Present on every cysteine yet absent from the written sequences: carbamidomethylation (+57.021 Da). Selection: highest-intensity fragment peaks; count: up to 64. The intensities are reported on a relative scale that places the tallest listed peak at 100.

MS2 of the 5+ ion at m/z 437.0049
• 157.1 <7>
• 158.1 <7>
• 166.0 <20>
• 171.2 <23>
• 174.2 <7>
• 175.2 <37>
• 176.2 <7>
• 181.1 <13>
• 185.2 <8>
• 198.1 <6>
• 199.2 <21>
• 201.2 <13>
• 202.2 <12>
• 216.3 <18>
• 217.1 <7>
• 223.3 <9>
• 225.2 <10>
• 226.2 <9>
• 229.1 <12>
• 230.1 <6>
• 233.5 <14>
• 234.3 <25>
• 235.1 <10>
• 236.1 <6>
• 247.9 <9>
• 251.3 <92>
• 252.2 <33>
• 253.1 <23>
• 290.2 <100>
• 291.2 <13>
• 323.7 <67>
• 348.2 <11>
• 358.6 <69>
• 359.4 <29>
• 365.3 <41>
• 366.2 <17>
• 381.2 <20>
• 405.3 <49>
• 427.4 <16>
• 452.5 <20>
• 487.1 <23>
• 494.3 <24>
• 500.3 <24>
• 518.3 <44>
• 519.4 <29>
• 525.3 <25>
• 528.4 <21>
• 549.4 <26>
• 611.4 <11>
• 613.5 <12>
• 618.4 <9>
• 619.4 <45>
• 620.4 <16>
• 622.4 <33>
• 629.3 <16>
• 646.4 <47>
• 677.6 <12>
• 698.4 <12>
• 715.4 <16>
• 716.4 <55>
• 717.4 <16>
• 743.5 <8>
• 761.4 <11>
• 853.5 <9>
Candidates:
1. IHNEDNSQFKDHPTLN(+0.98)DR (confidence 98%)
Error: -0.1 ppm
Backbone bonds with an ion: 11 of 17
From protein: Serine/threonine-protein kinase tousled-like 2 (TLK2, Q86UE8)
Species: Homo sapiens
Residues whose order the peaks leave open: I1-H2, D5-Q8, F9-D11
Peak annotations: y2 290.2, b2 251.3, y6 716.4, y3 405.3, y5 619.4, y4 518.3, b3 365.3, y1 175.2, y10++ 622.4, b4 494.3, y4-H2O 500.3, y5 isotope 620.4, y6 isotope 717.4, y7++ 427.4, y6-H2O 698.4, b3-NH3 348.2, y7 853.5, a2 223.3, b4++ 247.9, y1-NH3 158.1

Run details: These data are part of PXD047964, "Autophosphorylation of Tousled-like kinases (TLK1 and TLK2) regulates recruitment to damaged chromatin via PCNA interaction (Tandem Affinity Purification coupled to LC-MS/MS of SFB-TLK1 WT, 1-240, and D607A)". The sample material stems from Homo sapiens. Experimental condition: strain: HEK293T; material: cells; treatment: tandem affinity purification with SFB-TLK1 bait; extract: streptavidin and S-protein affinity purified complexes. Protein digestion was performed with trypsin. Spectrometer: Orbitrap Fusion Lumos. MS2 resolution: low (0.5 m/z tolerance).